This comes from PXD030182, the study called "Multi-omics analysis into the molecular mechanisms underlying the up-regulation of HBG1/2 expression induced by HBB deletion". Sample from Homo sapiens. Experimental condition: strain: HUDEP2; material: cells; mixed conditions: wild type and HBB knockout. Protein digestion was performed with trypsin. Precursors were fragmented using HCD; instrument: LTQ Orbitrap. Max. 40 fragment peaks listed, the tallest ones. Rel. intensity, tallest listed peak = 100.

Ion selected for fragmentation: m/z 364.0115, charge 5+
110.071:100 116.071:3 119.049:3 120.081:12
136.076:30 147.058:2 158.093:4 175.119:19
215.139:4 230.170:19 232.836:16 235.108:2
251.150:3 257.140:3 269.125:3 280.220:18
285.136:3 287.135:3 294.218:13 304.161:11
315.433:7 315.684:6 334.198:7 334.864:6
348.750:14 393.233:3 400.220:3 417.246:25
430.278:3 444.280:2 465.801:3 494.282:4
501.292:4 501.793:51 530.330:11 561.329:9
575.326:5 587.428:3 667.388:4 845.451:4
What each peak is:
y1 +R 175.12
y2 +E 304.16
y3 +L 417.25
y4 +I 530.33
y5 +H 667.39
y5++ 334.20
b1 +[TMT6plex]-K[TMT6plex] 587.43
b1++ 294.22
b3++ +HY 444.28
b4++ +D 501.79
b4+++ 334.86
b5++ +F 575.33
y1-NH3 158.09
y2-NH3 287.14
y3-NH3 400.22
HI internal 251.15
FH-CO internal 257.14
FH internal 285.14
immonium H 110.07
immonium F 120.08
immonium Y 136.08
cleaved tag 230.17
First choice: [TMT6plex]-K[TMT6plex]HYDFHILER - confident, 99%
Formula: C79[13C]8H132N20[15N]2O20
Theoretical neutral mass: 1815.0197 Da
Backbone bonds with an ion: 8 of 9
Source protein: R3H domain-containing protein 1 (R3HDM1, Q15032)
Protein positions: 1086-1095
Neutral mass: 1815.021 Da